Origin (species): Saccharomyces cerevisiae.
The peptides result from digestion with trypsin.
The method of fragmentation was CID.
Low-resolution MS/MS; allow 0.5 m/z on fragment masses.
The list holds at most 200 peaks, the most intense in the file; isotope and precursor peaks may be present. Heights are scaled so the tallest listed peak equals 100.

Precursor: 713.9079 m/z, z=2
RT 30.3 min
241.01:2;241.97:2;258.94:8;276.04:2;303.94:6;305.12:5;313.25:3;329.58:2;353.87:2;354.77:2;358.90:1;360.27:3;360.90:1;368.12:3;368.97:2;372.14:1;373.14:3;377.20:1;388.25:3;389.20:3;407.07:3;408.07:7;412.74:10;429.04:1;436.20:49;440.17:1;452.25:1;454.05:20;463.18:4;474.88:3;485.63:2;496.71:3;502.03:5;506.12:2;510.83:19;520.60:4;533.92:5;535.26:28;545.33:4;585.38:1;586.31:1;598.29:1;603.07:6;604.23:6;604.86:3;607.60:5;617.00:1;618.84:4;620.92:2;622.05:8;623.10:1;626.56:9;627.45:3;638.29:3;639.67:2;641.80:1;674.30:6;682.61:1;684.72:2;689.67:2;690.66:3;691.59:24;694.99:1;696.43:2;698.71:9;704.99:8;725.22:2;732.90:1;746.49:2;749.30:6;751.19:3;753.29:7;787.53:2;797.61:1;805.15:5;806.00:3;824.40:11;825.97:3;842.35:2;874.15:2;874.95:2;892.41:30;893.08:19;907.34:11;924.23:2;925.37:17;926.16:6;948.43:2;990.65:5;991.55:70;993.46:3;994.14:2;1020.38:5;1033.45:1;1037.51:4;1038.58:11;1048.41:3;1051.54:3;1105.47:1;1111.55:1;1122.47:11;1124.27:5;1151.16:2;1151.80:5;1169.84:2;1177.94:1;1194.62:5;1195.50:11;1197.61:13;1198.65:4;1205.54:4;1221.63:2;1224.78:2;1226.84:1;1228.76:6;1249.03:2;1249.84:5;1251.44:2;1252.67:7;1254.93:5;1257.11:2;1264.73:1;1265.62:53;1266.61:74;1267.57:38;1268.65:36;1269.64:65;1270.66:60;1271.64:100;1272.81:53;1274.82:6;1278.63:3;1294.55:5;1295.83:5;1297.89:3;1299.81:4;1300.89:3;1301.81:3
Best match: [iTRAQ8plex]-MVSMATLITR 99%
Formula: C54[13C]7H111N16[15N]O17S2
Share of listed intensity explained: 21%
Bond coverage: 8 of 9
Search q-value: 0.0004
Protein match: tRNA pseudouridine synthase 1 (PUS1, Q12211)
Residues: 364-373
Species: Saccharomyces cerevisiae
Measured neutral mass: 1425.801 Da
Order not fixed by the main ion series: S3-M4
Peak labels: 276.04: y(2), 389.20: y(3), 674.30: y(6), 892.41: y(8), 991.55: y(9), 436.20: b(1), 535.26: b(2), 753.29: b(4), 824.40: b(5), 925.37: b(6), 1038.58: b(7), 1252.67: b(9), 907.34: b(6)-H2O